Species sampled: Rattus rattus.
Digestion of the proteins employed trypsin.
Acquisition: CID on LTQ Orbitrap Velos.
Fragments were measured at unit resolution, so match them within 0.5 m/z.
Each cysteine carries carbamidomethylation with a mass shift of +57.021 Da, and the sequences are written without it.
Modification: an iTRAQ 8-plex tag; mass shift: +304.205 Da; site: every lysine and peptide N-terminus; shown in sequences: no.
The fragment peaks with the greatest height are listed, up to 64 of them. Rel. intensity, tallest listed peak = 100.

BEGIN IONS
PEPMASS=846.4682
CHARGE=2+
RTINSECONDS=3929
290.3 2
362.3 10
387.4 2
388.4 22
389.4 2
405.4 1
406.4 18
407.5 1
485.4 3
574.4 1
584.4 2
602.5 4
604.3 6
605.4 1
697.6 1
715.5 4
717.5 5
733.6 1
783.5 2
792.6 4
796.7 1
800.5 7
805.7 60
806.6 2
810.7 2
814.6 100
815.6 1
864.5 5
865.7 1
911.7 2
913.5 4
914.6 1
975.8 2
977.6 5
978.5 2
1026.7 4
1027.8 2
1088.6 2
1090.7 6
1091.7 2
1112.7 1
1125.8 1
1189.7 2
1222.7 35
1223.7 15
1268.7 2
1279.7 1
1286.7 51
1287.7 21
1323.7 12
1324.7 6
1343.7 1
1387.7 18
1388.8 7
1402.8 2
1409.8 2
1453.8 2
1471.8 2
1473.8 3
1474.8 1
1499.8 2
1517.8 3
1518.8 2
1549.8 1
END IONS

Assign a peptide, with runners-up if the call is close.
TPVLLM[+15.9949]LGQEDR 99%

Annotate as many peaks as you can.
[(1286.7, "y11"), (1287.7, "y11 M+1"), (406.4, "b1"), (604.3, "y5"), (1090.7, "y9"), (977.6, "y8"), (864.5, "y7"), (717.5, "y6"), (715.5, "b4"), (602.5, "b3"), (1517.8, "b11"), (485.4, "b2-H2O"), (1518.8, "b11 M+1"), (1189.7, "y10"), (810.7, "b5-H2O"), (1268.7, "y11-H2O"), (1402.8, "b10"), (978.5, "y8 M+1"), (1091.7, "y9 M+1"), (865.7, "y7 M+1"), (407.5, "b1 M+1"), (605.4, "y5 M+1")]

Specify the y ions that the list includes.
y5, y6, y7, y8, y9, y10 and y11.